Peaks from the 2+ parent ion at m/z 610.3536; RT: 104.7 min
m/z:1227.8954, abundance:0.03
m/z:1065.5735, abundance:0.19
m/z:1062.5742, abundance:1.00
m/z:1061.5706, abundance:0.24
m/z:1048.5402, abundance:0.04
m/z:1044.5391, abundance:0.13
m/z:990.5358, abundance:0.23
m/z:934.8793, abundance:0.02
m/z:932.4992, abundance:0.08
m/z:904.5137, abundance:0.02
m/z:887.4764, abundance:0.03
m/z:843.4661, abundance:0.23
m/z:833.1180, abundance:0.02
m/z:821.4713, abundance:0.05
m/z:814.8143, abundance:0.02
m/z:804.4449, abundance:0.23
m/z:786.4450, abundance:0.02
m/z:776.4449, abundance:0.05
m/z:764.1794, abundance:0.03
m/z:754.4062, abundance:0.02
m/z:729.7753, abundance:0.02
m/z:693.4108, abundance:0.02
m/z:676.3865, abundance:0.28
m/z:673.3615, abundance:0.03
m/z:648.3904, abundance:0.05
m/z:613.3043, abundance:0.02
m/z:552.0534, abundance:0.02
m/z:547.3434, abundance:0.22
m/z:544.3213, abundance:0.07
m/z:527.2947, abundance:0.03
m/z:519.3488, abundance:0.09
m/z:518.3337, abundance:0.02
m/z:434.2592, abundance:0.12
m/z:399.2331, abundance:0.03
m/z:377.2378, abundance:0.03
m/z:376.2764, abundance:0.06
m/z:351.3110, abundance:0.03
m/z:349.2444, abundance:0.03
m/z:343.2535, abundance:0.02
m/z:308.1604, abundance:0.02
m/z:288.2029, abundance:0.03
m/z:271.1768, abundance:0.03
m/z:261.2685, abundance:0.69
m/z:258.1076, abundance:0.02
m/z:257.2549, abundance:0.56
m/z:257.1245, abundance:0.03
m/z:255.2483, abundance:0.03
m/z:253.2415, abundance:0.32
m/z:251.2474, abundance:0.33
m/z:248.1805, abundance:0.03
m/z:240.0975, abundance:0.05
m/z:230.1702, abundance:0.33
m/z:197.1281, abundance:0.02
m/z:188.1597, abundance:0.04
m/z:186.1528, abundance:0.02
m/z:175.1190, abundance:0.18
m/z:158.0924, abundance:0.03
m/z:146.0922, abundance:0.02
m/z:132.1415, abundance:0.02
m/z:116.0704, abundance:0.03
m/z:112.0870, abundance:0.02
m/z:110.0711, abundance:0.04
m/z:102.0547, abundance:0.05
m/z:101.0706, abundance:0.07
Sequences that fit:
#1 [TMT6plex]-FGIEQQIR - confident
PTMs: a TMT 6/10/11-plex tag on the N-terminus
Molecular formula: C52[13C]4H91N14[15N]O15
Precursor mass error: +0.2 ppm
Matched intensity: 34%
Cleavages seen: 7 of 7
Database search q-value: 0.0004
From protein: Uncharacterized protein (MGAL_10B084488, A0A8B6G2Q0)
Species: Mytilus galloprovincialis
Neutral mass: 1218.693 Da
Peaks accounted for: 230.1702 intact tag | 676.3865 b4 | 804.4449 b5 | 843.4661 y7 | 547.3434 b3 | 175.1190 y1 | 434.2592 b2 | 519.3488 a3 | 932.4992 b6 | 101.0706 imm(Q) | 544.3213 y4 | 648.3904 a4 | 102.0547 imm(E) | 776.4449 a5 | 377.2378 b1 | 349.2444 a1 | 271.1768 y2-NH3 | 399.2331 y3-NH3 | 673.3615 y5 | 288.2029 y2 | 158.0924 y1-NH3 | 527.2947 y4-NH3 | 112.0870 imm(R-NH3) | 904.5137 a6 | 786.4450 y6

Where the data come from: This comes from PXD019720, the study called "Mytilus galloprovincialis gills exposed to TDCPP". Organism: Mytilus galloprovincialis. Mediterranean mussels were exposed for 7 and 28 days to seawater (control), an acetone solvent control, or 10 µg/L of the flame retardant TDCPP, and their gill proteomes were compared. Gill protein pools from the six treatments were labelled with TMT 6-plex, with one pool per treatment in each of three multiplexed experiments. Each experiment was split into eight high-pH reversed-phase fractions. The sample: run type: fraction series; material: gills; mixed conditions: control, solvent control (acetone) and TDCPP 10 µg/L at 7 and 28 days; extract: high pH reversed-phase peptide fraction; fraction: fraction 5. Protease used: trypsin. Instrument = LTQ Orbitrap Elite.